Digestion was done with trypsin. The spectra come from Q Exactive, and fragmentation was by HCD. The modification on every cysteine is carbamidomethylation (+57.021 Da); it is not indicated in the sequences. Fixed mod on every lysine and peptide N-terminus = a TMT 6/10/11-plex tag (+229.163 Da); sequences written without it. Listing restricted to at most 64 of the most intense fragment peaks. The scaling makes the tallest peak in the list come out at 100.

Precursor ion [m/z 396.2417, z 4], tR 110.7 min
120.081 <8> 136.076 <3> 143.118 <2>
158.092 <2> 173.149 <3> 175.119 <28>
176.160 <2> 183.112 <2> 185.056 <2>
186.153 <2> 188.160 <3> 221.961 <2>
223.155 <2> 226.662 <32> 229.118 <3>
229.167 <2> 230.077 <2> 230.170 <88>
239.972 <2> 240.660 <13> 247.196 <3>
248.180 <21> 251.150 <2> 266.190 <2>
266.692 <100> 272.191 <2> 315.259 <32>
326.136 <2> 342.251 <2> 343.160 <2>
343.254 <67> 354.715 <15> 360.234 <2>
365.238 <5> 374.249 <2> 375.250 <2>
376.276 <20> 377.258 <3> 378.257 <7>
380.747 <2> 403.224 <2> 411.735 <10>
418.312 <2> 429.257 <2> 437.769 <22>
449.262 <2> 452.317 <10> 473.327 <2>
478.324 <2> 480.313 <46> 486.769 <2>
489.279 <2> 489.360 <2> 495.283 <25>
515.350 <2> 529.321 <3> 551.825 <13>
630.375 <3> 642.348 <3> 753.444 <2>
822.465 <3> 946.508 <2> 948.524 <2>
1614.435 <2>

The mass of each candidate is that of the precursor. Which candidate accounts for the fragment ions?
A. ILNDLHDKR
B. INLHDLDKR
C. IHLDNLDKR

Candidate C.

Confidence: 0.99
Peak identities: 158.09 y1-NH3, 175.12 y1, 223.16 int. HL-CO, 229.12 int. LD, 230.08 int. DN, 230.17 tag ion, 240.66 b2^2, 251.15 int. HL, 266.69 y2^2, 315.26 a1, 343.16 int. LDN, 343.25 b1, 354.72 b4^2, 380.75 y4^2, 403.22 b5-NH3^2, 411.74 b5^2, 429.26 y5-NH3^2, 437.77 y5^2, 452.32 a2, 480.31 b2, 486.77 y6-NH3^2, 495.28 y6^2, 515.35 y2-NH3, 551.83 y7^2, 630.38 y3-NH3, 822.47 b5